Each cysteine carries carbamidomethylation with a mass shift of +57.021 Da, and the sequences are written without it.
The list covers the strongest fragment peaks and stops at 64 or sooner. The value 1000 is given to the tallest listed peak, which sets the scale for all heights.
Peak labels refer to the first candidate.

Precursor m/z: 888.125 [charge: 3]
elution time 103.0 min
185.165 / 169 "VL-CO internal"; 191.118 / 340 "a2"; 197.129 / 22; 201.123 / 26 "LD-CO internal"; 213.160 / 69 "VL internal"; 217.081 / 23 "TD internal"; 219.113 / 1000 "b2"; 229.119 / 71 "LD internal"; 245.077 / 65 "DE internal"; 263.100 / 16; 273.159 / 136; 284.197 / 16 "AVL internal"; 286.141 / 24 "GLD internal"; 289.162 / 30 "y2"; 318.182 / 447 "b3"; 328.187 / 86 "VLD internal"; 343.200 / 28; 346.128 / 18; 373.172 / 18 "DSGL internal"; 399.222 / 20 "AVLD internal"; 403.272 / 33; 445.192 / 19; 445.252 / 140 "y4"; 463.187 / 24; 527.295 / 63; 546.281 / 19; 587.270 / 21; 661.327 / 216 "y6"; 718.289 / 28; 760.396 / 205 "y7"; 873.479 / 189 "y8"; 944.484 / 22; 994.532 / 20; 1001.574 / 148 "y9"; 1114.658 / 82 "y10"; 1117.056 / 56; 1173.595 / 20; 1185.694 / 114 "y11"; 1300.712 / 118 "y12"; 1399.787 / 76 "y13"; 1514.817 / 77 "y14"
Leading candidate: FAVLDETDSGLDVDALKIVSEGVNR
Match confidence: 0.99
Not ruled out: none close
PTMs: none | Chemical formula: C115H188N30O42 | Calculated mass: 2661.3497 Da | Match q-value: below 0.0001 | Precursor neutral mass: 2661.353 Da | Order not shown by the fragments: F1-A2, L4-L11, S20-E21, G22-V23, N24-R25

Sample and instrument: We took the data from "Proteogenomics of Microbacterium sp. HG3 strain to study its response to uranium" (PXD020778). The specimen is from Microbacterium sp. Sample details: strain: HG3. The digesting enzyme was trypsin. Measured on Q Exactive HF.